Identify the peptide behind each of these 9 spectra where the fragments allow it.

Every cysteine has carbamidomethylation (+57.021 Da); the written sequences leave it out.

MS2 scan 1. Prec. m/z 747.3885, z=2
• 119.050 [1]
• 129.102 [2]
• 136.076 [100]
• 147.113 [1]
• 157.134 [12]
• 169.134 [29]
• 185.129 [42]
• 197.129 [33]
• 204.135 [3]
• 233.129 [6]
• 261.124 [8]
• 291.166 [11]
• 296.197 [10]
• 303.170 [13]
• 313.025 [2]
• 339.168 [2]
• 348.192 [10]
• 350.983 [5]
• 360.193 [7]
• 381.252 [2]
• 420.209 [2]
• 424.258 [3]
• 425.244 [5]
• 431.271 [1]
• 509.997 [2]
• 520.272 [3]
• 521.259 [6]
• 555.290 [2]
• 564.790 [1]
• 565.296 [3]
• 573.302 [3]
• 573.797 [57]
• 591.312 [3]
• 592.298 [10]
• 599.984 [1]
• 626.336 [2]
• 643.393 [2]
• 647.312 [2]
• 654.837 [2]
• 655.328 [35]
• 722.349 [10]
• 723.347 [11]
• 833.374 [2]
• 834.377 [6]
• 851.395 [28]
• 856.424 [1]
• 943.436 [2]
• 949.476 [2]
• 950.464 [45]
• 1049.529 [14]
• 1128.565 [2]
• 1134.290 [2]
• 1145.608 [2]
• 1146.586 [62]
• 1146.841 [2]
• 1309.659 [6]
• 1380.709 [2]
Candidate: IAYPVVQMATQ[Deamidated]SGK
Conf.: very likely, 95%
Protein match: E3 ubiquitin-protein ligase MYLIP (MYLIP, Q8WY64)
Residues: 222-235
Fragment assignments:
mz,ion
129.102,y(1)-H2O
136.076,Y immonium
147.113,y(1)
157.134,a(2)
169.134,internal-PV-CO
185.129,b(2)
197.129,internal-PV
204.135,y(2)
233.129,internal-YP-CO
261.124,internal-YP
291.166,y(3)
296.197,internal-PVV
348.192,b(3)
360.193,internal-YPV
420.209,y(4)
424.258,internal-PVVQ
521.259,y(5)
564.790,y(11)-H2O^2
573.797,y(11)^2
592.298,y(6)
626.336,internal-PVVQMA
655.328,y(12)^2
833.374,y(8)-H2O
834.377,y(8)-NH3
851.395,y(8)
950.464,y(9)
1049.529,y(10)
1128.565,y(11)-H2O
1146.586,y(11)
1309.659,y(12)

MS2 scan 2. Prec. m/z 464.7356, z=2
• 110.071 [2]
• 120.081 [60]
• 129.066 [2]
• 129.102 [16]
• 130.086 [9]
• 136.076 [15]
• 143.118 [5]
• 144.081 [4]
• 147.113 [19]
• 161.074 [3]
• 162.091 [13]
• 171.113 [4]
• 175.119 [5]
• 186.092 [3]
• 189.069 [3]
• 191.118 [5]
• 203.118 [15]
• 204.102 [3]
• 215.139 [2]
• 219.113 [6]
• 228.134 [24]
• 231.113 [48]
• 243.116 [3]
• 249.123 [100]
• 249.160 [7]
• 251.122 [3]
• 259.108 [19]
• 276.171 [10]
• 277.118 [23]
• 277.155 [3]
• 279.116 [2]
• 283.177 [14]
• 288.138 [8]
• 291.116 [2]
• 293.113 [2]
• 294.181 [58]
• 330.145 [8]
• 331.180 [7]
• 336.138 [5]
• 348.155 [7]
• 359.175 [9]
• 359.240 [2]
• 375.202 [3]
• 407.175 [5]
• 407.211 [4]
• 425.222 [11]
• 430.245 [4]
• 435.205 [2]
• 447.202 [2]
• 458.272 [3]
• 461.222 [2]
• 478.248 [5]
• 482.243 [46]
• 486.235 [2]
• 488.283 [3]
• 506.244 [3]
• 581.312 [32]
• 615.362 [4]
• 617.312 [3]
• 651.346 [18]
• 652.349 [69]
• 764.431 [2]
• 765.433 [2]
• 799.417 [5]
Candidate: [Acetyl]-SFAVGMFK
Conf.: near certain, 99%
Protein match: Very long-chain specific acyl-CoA dehydrogenase, mitochondrial (ACADVL, P49748)
Residues: 72-79
Fragment assignments:
mz,ion
120.081,F immonium
129.102,y(1)-H2O
130.086,y(1)-NH3
143.118,internal-AV-CO
147.113,y(1)
161.074,internal-GM-CO
171.113,internal-AV
189.069,internal-GM
191.118,internal-FA-CO
219.113,internal-FA
228.134,internal-AVG
249.123,a(2)
251.122,internal-MF-CO
259.108,b(2)-H2O
276.171,y(2)-H2O
277.118,b(2)
277.155,y(2)-NH3
279.116,internal-MF
288.138,internal-VGM
294.181,y(2)
330.145,b(3)-H2O
336.138,internal-GMF
348.155,b(3)
359.175,internal-AVGM
375.202,internal-FAVG
407.211,y(3)-H2O
425.222,y(3)
435.205,internal-VGMF
482.243,y(4)
486.235,b(5)-H2O
581.312,y(5)
652.349,y(6)
799.417,y(7)

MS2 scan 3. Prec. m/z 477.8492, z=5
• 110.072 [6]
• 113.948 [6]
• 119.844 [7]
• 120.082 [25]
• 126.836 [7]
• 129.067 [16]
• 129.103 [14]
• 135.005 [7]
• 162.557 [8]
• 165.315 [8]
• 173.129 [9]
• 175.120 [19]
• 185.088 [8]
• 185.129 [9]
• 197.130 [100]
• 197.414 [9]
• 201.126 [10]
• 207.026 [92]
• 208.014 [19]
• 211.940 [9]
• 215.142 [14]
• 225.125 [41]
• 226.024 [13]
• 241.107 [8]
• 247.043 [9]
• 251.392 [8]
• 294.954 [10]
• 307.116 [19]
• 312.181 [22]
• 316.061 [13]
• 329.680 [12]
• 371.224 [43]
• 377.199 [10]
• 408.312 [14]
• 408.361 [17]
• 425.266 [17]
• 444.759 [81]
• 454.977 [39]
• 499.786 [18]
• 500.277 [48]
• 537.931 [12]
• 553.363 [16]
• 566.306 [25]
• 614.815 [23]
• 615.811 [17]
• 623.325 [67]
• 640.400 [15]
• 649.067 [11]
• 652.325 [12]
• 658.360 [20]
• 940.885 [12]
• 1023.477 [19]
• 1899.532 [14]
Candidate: EIENGHIFTVNDQFTSKLHR
Conf.: very likely, 90%
Protein match: Cullin-3 (CUL3, Q13618)
Residues: 652-671
Fragment assignments:
mz,ion
110.072,H immonium
120.082,F immonium
173.129,internal-TV-CO
175.120,y(1)
185.129,y(4)^3
201.126,internal-TV
215.142,a(2)
225.125,b(2)-H2O
312.181,y(2)
371.224,y(6)^2
425.266,y(3)
444.759,y(7)^2
499.786,y(8)-H2O^2
500.277,y(8)-NH3^2
553.363,y(4)
566.306,y(9)^2
614.815,y(10)-NH3^2
623.325,y(10)^2
640.400,y(5)

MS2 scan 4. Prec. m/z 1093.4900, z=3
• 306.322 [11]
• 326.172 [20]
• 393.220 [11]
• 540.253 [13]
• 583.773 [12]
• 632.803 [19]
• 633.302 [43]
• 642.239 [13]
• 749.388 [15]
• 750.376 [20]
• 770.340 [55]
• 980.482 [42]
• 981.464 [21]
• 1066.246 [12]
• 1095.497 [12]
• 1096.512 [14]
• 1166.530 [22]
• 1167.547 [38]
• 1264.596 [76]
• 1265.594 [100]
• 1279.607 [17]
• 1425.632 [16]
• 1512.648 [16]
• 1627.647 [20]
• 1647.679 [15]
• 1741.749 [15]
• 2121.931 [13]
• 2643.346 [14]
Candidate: KPADDQDPIDALSGDLDSCPSTTETSQN[Deamidated]TAK
Conf.: toss-up, 55%
Competing matches: KPADDQDPIDALSGDLDSCPSTTETSQ[Deamidated]NTAK - long shot, 35%
Protein match: Calpastatin (CAST, P20810)
Residues: 643-673
Fragment assignments, assuming the first:
mz,ion
326.172,internal-DPI
583.773,b(11)^2
633.302,y(12)^2
642.239,internal-PADDQD
750.376,y(7)
770.340,b(7)
980.482,b(9)
1095.497,b(10)
1166.530,b(11)
1265.594,y(12)
1279.607,b(12)
1425.632,y(13)
1512.648,y(14)
1627.647,y(15)

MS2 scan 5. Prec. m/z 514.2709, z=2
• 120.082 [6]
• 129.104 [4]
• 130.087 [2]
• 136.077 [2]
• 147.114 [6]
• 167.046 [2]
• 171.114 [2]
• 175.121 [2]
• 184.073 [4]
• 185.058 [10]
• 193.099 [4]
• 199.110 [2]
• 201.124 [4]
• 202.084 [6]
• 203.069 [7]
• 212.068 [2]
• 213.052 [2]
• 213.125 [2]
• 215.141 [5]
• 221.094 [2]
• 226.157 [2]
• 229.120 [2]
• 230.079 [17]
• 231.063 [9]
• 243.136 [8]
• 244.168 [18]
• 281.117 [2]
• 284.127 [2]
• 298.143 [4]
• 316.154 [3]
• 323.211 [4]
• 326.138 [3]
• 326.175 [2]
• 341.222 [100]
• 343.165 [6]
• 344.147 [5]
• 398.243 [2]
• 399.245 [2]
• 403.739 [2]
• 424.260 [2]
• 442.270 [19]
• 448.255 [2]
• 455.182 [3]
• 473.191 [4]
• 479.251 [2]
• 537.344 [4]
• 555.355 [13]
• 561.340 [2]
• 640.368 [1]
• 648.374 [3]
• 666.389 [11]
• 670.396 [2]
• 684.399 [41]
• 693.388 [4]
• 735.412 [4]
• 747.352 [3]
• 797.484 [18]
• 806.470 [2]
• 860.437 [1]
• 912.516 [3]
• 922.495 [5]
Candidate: N[Deamidated]DIELTPPK
Conf.: very likely, 85%
Protein match: Lethal(3)malignant brain tumor-like protein 2 (L3MBTL2, Q969R5)
Residues: 493-501
Fragment assignments:
mz,ion
129.104,y(1)-H2O
130.087,y(1)-NH3
147.114,y(1)
171.114,internal-TP-CO
199.110,internal-TP
201.124,internal-DI-CO
203.069,a(2)
213.052,b(2)-H2O
213.125,y(4)-NH3^2
215.141,internal-LT
226.157,y(2)-H2O
229.120,internal-DI
231.063,b(2)
243.136,internal-IE
244.168,y(2)
316.154,a(3)
323.211,y(3)-H2O
326.138,b(3)-H2O
341.222,y(3)
344.147,b(3)
399.245,y(7)^2
424.260,y(4)-H2O
442.270,y(4)
455.182,b(4)-H2O
473.191,b(4)
537.344,y(5)-H2O
555.355,y(5)
666.389,y(6)-H2O
684.399,y(6)
797.484,y(7)
912.516,y(8)

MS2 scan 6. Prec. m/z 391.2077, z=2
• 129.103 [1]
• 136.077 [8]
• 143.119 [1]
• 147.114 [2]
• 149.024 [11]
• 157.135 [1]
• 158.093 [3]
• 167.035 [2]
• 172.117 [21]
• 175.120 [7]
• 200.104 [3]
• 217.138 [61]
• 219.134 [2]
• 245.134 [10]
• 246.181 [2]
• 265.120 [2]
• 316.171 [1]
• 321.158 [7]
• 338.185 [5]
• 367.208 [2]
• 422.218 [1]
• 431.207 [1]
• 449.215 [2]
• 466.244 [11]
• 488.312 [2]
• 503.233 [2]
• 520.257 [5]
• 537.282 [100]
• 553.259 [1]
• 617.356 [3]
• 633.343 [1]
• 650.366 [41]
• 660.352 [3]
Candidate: MLAQYR
Conf.: near certain, 99%
Protein match: ATP-dependent 6-phosphofructokinase, liver type (PFKL, P17858)
Residues: 750-755
Fragment assignments:
mz,ion
136.077,Y immonium
158.093,y(1)-NH3
175.120,y(1)
200.104,internal-AQ
217.138,a(2)
245.134,b(2)
316.171,b(3)
321.158,y(2)-NH3
338.185,y(2)
449.215,y(3)-NH3
466.244,y(3)
520.257,y(4)-NH3
537.282,y(4)
633.343,y(5)-NH3
650.366,y(5)

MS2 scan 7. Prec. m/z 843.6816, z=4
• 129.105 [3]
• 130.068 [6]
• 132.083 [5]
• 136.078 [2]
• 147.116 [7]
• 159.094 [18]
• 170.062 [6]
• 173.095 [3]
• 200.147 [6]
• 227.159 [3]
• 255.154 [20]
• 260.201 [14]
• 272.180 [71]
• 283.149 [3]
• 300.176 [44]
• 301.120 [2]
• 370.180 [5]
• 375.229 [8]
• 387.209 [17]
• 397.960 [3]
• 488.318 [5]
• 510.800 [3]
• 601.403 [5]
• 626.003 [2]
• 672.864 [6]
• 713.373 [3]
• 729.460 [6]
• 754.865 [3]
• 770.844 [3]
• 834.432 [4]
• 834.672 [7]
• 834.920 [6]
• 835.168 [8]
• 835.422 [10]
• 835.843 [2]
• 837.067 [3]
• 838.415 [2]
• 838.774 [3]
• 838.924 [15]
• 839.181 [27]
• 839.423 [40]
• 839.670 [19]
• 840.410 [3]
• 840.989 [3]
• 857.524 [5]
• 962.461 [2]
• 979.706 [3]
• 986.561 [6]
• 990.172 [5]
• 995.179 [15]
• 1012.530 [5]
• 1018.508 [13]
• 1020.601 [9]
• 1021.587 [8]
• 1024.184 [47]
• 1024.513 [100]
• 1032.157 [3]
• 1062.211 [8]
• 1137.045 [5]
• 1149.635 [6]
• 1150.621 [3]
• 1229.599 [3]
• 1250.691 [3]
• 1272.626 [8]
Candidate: WLSVSPSVGGETGLM[Oxidation]SCVLPDELLVQILAER
Conf.: long shot, 35%
Fragment assignments:
mz,ion
159.094,W immonium
272.180,a(2)
300.176,b(2)
387.209,b(3)
839.181,p-H2O^4
839.423,p-NH3^4
839.670,p-NH3^4 M+1

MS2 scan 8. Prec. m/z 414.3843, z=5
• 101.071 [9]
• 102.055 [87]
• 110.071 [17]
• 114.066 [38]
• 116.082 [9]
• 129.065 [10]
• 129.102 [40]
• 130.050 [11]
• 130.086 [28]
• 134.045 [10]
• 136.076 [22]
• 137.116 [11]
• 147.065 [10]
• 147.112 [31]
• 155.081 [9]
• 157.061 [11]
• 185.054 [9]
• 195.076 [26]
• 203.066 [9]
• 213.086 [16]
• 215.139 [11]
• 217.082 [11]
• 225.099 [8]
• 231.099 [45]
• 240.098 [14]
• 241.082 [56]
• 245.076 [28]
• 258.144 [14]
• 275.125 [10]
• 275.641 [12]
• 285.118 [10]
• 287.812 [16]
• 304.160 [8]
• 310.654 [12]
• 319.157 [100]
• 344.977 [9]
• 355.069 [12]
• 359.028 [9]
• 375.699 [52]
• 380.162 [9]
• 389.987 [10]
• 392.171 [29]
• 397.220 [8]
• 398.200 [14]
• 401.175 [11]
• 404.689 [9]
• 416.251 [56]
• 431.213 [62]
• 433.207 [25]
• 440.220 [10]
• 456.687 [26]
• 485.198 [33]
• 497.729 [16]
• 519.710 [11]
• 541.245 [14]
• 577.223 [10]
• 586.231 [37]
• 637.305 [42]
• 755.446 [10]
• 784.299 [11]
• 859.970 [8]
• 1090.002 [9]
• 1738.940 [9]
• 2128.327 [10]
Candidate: QEEEREQ[Deamidated]GSDEISHHEK
Conf.: likely, 70%
Competing matches: QEEEREQGSDEISHHEK at M+1 - long shot, 25%; Q[Deamidated]EEEREQGSDEISHHEK - long shot, 5%
Protein match: Caldesmon (CALD1, Q05682)
Residues: 240-256
Fragment assignments, assuming the first:
mz,ion
101.071,a(1)
102.055,E immonium
110.071,H immonium
129.102,y(1)-H2O
130.086,y(1)-NH3
147.112,y(1)
185.054,internal-SD-H2O
203.066,internal-SD
217.082,internal-DE-CO
225.099,internal-SH
240.098,b(2)-H2O
241.082,b(2)-NH3
245.076,internal-DE
258.144,y(2)-H2O
275.125,internal-HH
275.641,y(4)^2
319.157,y(5)^2
375.699,y(6)^2
392.171,b(6)-H2O^2
401.175,b(6)^2
431.213,y(7)-H2O^2
440.220,y(7)^2
456.687,b(7)-H2O^2
485.198,b(8)-H2O^2
497.729,y(8)^2
541.245,y(9)^2
586.231,b(10)-H2O^2
637.305,y(5)

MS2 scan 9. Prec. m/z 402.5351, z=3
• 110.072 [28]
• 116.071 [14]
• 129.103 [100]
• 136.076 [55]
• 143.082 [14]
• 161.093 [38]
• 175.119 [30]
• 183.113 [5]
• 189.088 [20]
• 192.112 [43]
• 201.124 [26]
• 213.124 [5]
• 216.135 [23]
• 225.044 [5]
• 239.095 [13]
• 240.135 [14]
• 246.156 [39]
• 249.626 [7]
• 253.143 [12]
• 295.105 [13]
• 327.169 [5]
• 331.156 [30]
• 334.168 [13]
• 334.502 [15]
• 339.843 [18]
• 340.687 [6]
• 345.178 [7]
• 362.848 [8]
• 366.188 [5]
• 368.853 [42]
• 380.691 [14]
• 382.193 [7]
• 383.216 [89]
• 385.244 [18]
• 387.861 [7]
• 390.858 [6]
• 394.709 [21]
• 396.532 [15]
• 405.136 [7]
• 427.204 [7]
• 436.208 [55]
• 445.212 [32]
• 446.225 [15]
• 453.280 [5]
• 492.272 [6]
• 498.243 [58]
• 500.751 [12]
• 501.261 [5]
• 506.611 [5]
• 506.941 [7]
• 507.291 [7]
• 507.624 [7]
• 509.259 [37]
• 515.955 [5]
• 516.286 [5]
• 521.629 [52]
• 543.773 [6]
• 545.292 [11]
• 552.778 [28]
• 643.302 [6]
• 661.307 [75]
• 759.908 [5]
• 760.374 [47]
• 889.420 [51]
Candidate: TSKEVYDHAR
Conf.: near certain, 99%
Protein match: E3 ubiquitin-protein ligase MYLIP (MYLIP, Q8WY64)
Residues: 318-327
Fragment assignments:
mz,ion
110.072,H immonium
136.076,Y immonium
161.093,a(2)
175.119,y(1)
189.088,b(2)
192.112,y(3)^2
216.135,internal-SK
246.156,y(2)
249.626,y(4)^2
327.169,internal-SKE-H2O
331.156,y(5)^2
339.843,y(8)^3
345.178,internal-SKE
366.188,y(3)-NH3
368.853,y(9)^3
380.691,y(6)^2
383.216,y(3)
396.532,p-H2O^3
436.208,y(7)-H2O^2
445.212,y(7)^2
446.225,b(4)
498.243,y(4)
500.751,y(8)-NH3^2
509.259,y(8)^2
543.773,y(9)-H2O^2
545.292,b(5)
552.778,y(9)^2
643.302,y(5)-H2O
661.307,y(5)
760.374,y(6)
889.420,y(7)

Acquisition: Species sampled: Homo sapiens. Protein digestion was performed with trypsin. The peptide ions were fragmented by HCD.